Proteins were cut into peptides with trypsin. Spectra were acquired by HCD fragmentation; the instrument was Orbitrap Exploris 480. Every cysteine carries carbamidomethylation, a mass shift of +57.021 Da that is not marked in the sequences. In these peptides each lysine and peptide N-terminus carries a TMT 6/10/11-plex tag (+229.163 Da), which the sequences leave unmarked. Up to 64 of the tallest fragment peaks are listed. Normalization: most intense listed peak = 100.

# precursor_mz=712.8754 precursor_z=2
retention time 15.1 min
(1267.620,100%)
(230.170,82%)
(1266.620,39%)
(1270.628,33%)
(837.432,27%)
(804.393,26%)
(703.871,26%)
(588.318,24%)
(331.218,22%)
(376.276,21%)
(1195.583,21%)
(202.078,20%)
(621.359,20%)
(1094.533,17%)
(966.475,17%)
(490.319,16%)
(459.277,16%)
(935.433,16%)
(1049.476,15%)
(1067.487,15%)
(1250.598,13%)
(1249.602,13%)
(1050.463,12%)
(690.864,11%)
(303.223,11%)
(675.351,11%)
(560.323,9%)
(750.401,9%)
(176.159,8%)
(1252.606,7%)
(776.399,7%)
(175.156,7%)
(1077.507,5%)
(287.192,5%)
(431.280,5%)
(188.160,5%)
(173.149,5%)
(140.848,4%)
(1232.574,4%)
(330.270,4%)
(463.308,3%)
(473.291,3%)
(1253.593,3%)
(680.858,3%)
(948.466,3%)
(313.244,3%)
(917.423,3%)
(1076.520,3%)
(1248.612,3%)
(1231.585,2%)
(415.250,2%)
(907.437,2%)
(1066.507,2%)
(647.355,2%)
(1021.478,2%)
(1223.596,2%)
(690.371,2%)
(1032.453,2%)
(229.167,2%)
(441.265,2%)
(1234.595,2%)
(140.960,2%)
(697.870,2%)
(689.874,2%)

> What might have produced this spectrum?
1. TQESEMNK (high, 99%)

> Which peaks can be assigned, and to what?
m/z 230.170: intact tag
m/z 303.223: a1
m/z 331.218: b1
m/z 376.276: y1
m/z 431.280: a2
m/z 441.265: b2-H2O
m/z 459.277: b2
m/z 473.291: y2-NH3
m/z 490.319: y2
m/z 560.323: a3
m/z 588.318: b3
m/z 621.359: y3
m/z 647.355: a4
m/z 675.351: b4
m/z 703.871: precursor-H2O(2+)
m/z 750.401: y4
m/z 776.399: a5
m/z 804.393: b5
m/z 837.432: y5
m/z 907.437: a6
m/z 917.423: b6-H2O
m/z 935.433: b6
m/z 948.466: y6-H2O
m/z 966.475: y6
m/z 1021.478: a7
m/z 1032.453: b7-NH3
m/z 1049.476: b7
m/z 1076.520: y7-H2O
m/z 1077.507: y7-NH3
m/z 1094.533: y7

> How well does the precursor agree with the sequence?
Theoretical m/z 712.8764; mass error -1.4 ppm.

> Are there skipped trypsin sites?
There are none.